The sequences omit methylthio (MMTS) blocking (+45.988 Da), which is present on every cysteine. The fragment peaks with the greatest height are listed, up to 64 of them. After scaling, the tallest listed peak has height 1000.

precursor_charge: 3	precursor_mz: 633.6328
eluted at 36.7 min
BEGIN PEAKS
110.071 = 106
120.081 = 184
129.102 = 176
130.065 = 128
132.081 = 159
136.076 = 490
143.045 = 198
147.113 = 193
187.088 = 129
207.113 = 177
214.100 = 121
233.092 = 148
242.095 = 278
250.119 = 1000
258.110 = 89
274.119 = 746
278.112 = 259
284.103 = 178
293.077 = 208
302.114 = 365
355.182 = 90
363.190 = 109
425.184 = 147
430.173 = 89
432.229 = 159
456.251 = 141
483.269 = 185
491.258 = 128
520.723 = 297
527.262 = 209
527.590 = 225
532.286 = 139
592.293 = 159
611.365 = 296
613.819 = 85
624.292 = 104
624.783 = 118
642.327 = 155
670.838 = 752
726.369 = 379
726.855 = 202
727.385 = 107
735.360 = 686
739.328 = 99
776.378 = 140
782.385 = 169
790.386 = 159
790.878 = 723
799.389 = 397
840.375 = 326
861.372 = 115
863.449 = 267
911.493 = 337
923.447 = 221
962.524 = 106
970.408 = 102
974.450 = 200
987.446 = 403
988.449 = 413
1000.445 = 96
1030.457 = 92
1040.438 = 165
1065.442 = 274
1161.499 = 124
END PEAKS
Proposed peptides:
* DWQEGGYTVHDKPNPR	99%
Mods: none | Chemical formula: C83H119N25O27 | Theoretical neutral mass: 1897.8707 Da | Bonds covered: 10 of 15 | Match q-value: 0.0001 | Organism: Rattus norvegicus | Neutral mass: 1897.877 Da
Assigned peaks: 110.07: imm. H, 136.08: imm. Y, 258.11: internal-QE, 274.12: a2, 284.10: b2-H2O, 302.11: b2, 355.18: y6-NH3 2+, 430.17: b3, 432.23: y7 2+, 483.27: y4, 532.29: y9 2+, 611.37: y5, 613.82: y10 2+, 642.33: y11 2+, 670.84: y12 2+, 726.86: y13-NH3 2+, 735.36: y13 2+, 790.39: y14-H2O 2+, 790.88: y14-NH3 2+, 799.39: y14 2+, 863.45: y7, 962.52: y8
Apparently also in the isolation window: NYFTM(+15.99)TQSEK [z=2] - 147.11: y1, 278.11: b2, 363.19: y3, 425.18: b3, 592.29: y5, 739.33: y6, 840.38: y7, 987.45: y8

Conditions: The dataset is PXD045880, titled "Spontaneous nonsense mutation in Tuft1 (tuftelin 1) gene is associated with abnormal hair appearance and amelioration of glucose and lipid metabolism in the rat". Source species: Rattus norvegicus. Protease used: trypsin. MS2 spectra: HCD, acquired on Orbitrap Exploris 480.